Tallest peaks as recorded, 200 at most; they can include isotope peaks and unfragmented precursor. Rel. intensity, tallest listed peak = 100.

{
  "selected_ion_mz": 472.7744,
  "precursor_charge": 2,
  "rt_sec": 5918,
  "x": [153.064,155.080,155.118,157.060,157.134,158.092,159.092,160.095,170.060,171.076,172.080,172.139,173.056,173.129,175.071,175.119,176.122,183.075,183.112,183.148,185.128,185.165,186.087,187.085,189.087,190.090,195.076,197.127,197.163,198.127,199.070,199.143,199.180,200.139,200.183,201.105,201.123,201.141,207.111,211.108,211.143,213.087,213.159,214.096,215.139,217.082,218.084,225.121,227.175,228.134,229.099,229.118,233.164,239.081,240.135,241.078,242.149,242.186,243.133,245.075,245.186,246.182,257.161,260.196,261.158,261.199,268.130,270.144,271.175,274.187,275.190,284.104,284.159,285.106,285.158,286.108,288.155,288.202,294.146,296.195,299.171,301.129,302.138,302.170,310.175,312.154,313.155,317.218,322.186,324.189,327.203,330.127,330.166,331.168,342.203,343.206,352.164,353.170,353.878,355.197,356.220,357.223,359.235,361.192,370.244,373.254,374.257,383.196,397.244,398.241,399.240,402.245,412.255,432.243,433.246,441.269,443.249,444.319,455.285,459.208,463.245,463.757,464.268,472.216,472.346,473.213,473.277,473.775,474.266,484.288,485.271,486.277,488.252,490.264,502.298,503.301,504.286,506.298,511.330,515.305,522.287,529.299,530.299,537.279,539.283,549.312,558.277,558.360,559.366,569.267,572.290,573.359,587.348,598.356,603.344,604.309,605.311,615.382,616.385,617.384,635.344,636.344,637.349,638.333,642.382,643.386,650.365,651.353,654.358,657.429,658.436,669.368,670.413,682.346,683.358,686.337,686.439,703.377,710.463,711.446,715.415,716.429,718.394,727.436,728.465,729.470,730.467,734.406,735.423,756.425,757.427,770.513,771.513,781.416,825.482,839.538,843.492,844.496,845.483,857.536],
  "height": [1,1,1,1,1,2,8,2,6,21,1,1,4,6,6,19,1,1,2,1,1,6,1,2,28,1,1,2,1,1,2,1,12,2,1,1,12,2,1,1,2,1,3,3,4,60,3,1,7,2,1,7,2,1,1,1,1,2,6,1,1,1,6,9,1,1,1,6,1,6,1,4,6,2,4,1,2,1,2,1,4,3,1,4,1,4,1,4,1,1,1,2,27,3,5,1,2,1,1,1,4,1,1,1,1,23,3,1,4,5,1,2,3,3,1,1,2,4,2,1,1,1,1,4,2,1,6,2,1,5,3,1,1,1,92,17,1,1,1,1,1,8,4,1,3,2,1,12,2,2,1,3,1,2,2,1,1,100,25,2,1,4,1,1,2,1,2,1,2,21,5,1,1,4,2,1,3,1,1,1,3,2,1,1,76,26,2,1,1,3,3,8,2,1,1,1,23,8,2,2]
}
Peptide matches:
1. TDLLEVVR: almost certain
PTMs: none | Explained intensity: 64% | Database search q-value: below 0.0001 | Organism: Aquifex aeolicus | Residues the ladder does not order: none
Ion assignments: 175.119 -> y1; 274.187 -> y2; 373.254 -> y3; 502.298 -> y4; 615.382 -> y5; 728.465 -> y6; 843.492 -> y7; 217.082 -> b2; 330.166 -> b3; 443.249 -> b4; 572.290 -> b5; 158.092 -> y1-NH3; 257.161 -> y2-NH3; 484.288 -> y4-H2O; 485.271 -> y4-NH3; 598.356 -> y5-NH3; 711.446 -> y6-NH3; 356.220 -> y6-NH3 2+; 825.482 -> y7-H2O; 199.070 -> b2-H2O; 312.154 -> b3-H2O; 189.087 -> a2; 302.170 -> a3; 199.143 -> VV internal; 199.180 -> LL-CO internal; 201.123 -> DL-CO internal; 215.139 -> LE-CO internal; 225.121 -> LE-H2O internal; 227.175 -> LL internal; 229.118 -> DL internal; 243.133 -> LE internal; 342.203 -> DLL internal; 441.269 -> LEVV internal; 455.285 -> LLEV internal; 176.122 -> y1 isotope; 190.090 -> a2 isotope; 200.183 -> LL-CO internal isotope; 218.084 -> b2 isotope; 275.190 -> y2 isotope; 313.155 -> b3-H2O isotope; 331.168 -> b3 isotope; 343.206 -> DLL internal isotope; 374.257 -> y3 isotope; 486.277 -> y4-NH3 isotope; 503.301 -> y4 isotope; 616.385 -> y5 isotope; 617.384 -> y5 2nd isotope; 729.470 -> y6 isotope; 730.467 -> y6 2nd isotope; 844.496 -> y7 isotope

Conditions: Taxonomy: Aquifex aeolicus. The sample: strain: VF5; material: cells; medium: SME mineral medium with thiosulfate under H2/CO2; time: late exponential phase; extract: total protein extract (5% SDS), S-Trap digestion. Proteins were proteolysed with trypsin. Measured on Q Exactive (HCD).